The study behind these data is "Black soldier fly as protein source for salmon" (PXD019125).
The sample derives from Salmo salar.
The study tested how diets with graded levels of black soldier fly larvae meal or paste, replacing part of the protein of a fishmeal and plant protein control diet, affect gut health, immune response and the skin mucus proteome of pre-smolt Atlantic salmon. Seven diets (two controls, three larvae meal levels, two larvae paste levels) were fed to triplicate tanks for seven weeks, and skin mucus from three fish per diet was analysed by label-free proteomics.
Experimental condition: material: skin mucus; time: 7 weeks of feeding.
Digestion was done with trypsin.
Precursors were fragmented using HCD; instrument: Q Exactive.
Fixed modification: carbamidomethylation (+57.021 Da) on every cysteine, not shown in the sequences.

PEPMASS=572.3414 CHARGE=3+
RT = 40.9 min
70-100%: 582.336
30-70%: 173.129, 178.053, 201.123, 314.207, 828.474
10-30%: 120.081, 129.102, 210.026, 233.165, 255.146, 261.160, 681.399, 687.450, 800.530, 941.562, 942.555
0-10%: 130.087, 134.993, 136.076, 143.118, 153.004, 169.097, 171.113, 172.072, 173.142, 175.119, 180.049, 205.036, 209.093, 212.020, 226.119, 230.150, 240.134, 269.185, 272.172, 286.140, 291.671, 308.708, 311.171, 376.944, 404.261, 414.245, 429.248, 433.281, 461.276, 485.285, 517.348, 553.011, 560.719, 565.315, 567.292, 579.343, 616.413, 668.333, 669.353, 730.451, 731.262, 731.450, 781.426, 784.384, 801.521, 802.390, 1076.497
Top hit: TKGVDEATIIAVLTKR
Certainty: very likely, 90%
Also possible: none
PTMs: none
Elemental formula: C75H135N21O24
Calculated mass: 1713.9989 Da
Mass error: +2.0 ppm
Explained intensity: 11%
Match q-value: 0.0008
Taxon: Salmo salar
Measured neutral mass: 1714.002 Da
Matched peaks: y1 (175.119), b2 (230.150), y5 2+ (308.708), y3 (404.261), y4 (517.348), y5 (616.413), y6 (687.450), b8-H2O (784.384), y7 (800.530), b8 (802.390)